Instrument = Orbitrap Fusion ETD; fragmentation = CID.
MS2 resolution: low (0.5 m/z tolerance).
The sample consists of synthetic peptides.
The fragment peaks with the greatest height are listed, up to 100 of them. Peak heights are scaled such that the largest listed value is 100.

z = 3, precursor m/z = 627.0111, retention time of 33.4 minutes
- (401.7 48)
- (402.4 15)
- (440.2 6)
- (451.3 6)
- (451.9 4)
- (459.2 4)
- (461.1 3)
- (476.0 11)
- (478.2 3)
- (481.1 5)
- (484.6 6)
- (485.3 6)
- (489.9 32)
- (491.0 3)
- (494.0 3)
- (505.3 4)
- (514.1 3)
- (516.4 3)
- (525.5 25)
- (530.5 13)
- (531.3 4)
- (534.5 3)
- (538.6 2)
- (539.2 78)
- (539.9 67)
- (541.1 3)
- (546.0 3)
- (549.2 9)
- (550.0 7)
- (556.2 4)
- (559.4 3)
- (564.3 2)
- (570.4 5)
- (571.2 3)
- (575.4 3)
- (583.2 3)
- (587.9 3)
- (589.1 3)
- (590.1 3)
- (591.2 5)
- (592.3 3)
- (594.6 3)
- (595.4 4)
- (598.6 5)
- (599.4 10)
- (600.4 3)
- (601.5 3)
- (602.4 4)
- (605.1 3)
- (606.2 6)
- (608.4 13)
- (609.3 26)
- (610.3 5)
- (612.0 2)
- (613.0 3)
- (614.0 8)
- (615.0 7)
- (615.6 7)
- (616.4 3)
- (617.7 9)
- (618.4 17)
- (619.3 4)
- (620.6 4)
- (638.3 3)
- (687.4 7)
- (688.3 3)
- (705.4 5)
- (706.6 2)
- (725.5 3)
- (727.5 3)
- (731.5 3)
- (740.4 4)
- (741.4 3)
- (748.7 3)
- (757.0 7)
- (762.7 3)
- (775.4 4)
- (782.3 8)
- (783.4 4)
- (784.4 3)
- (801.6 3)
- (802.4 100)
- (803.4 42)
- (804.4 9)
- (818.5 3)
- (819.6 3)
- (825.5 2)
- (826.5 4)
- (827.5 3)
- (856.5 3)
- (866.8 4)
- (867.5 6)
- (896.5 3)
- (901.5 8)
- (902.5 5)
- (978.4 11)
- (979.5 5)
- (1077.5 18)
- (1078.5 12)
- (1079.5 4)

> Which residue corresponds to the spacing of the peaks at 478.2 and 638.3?
Gap: 160.1 | Match: cysteine (C) with carbamidomethylation | Residue mass: 160.0

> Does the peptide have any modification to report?
Yes, carbamidomethylation on C5.

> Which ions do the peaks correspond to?
505.3 -> y5, 618.4 -> y6, 705.4 -> y7, 802.4 -> y8, 401.7 -> y8^2, 901.5 -> y9, 549.2 -> y11^2, 478.2 -> b4, 638.3 -> b5, 782.3 -> b7, 978.4 -> b9, 489.9 -> b9^2, 1077.5 -> b10, 539.2 -> b10^2, 530.5 -> b10-H2O^2, 619.3 -> y6 13C, 706.6 -> y7 13C, 783.4 -> b7 13C, 803.4 -> y8 13C, 902.5 -> y9 13C, 979.5 -> b9 13C, 1078.5 -> b10 13C

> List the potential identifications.
VHQIC[+57.0215]SGPVVPSLSTAVK
Confidence: 99%
Could also be: none found

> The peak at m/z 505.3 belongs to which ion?
The peak at m/z 505.3 is y5: the last 5 residues (STAVK), charge 1+.

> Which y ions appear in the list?
y5, y6, y7, y8, y9 and y11.